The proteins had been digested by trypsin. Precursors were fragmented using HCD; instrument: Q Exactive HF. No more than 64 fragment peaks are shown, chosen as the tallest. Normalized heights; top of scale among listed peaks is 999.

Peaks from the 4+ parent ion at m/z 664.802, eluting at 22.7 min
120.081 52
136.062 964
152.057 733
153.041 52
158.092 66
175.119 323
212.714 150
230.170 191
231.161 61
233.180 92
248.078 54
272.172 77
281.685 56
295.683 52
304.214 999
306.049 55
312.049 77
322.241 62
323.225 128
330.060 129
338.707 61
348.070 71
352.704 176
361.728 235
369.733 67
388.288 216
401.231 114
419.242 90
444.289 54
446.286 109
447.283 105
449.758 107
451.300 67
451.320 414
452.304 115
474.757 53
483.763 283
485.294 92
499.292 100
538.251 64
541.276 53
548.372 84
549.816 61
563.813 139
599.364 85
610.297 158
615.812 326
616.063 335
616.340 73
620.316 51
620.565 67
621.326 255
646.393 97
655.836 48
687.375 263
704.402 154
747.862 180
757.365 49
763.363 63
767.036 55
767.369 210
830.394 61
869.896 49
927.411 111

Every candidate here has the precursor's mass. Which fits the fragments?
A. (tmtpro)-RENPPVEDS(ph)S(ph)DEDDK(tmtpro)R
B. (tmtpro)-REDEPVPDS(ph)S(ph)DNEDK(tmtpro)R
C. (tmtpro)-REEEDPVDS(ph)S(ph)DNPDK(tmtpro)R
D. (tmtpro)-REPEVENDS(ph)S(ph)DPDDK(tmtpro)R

Choose A, (tmtpro)-RENPPVEDS(ph)S(ph)DEDDK(tmtpro)R.

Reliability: 99%
Annotated peaks:
- 158.092: y1-NH3
- 175.119: y1
- 231.161: b1^2
- 295.683: b2^2
- 304.214: y2^2
- 352.704: b3^2
- 361.728: y3^2
- 401.231: b4^2
- 419.242: y4^2
- 449.758: b5^2
- 474.757: y5-H2O^2
- 483.763: y5^2
- 499.292: b6^2
- 538.251: int. PPVED
- 541.276: y6^2
- 563.813: b7^2
- 621.326: b8^2
- 655.836: b9-H3PO4^2
- 687.375: b3-NH3
- 704.402: b3